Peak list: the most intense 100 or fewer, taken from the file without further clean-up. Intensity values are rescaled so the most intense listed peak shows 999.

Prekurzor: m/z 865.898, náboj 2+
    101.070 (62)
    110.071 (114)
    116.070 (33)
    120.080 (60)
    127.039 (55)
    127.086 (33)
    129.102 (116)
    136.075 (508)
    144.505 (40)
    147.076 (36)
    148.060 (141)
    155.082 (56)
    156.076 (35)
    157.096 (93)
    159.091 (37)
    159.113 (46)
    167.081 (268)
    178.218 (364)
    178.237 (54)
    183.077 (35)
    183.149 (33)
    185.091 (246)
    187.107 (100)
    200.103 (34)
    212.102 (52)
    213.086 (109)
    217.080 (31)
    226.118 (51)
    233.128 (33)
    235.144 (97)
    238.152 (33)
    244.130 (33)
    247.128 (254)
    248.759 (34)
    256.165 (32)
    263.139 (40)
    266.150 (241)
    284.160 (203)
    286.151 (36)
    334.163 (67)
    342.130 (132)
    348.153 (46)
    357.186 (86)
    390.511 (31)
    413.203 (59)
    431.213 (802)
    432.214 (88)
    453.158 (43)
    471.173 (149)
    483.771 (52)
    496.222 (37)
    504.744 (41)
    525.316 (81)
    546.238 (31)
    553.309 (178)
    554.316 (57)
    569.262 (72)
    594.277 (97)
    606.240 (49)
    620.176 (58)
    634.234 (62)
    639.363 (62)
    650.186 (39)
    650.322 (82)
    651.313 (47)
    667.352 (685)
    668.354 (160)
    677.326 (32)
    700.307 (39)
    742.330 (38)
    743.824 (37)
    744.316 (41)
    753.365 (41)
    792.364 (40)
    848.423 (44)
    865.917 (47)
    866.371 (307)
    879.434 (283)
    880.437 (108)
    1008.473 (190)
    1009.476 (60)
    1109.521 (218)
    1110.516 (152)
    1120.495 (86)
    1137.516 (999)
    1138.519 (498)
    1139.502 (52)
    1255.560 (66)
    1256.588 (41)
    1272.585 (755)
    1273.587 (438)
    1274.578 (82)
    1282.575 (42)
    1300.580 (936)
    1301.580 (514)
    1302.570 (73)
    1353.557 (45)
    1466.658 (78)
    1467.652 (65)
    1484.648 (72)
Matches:
- REAPVNPDEEYPSVE | 99%
Mods: none | Formula: C74H111N19O29 | Explained intensity: 78% | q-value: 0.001 | Protein match: Glycine-rich protein (LOC123447187, A0A8I6WY36) | Protein positions: 303-317 | Species: Hordeum vulgare | Measured neutral mass: 1729.781 Da
Interpreted peaks:
- immonium Y, 136.075
- y1, 148.060
- internal-PS-CO, 157.096
- internal-SV-CO, 159.113
- internal-PS-H2O, 167.081
- internal-PS, 185.091
- internal-SV, 187.107
- internal-NP, 212.102
- internal-PD, 213.086
- y2, 247.128
- internal-PSV-H2O, 266.150
- internal-PSV, 284.160
- b2, 286.151
- y3, 334.163
- internal-PDE, 342.130
- internal-YPS, 348.153
- b3, 357.186
- y4-H2O, 413.203
- y4, 431.213
- y4 isotope, 432.214
- internal-PDEE, 471.173
- b9-NH3++, 496.222
- b9++, 504.744
- a5, 525.316
- b5, 553.309
- b5 isotope, 554.316
- b10++, 569.262
- y5, 594.277
- internal-PDEEY, 634.234
- b6-NH3, 650.322
- b6, 667.352
- b6 isotope, 668.354
- b14++, 792.364
- b8, 879.434
- b8 isotope, 880.437
- b9, 1008.473
- b9 isotope, 1009.476
- a10, 1109.521
- a10 isotope, 1110.516
- b10-NH3, 1120.495
- b10, 1137.516
- b10 isotope, 1138.519
- a11, 1272.585
- a11 isotope, 1273.587
- b11-H2O, 1282.575
- b11, 1300.580
- b11 isotope, 1301.580
- b13-H2O, 1466.658
- b13-H2O isotope, 1467.652
- b13, 1484.648

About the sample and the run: Organisms in this study: Hordeum vulgare subsp. vulgare and Komagataella phaffii. Sample preparation did not include digestion with a protease. For these measurements the instrument was Orbitrap Fusion Lumos and fragmentation was done by HCD.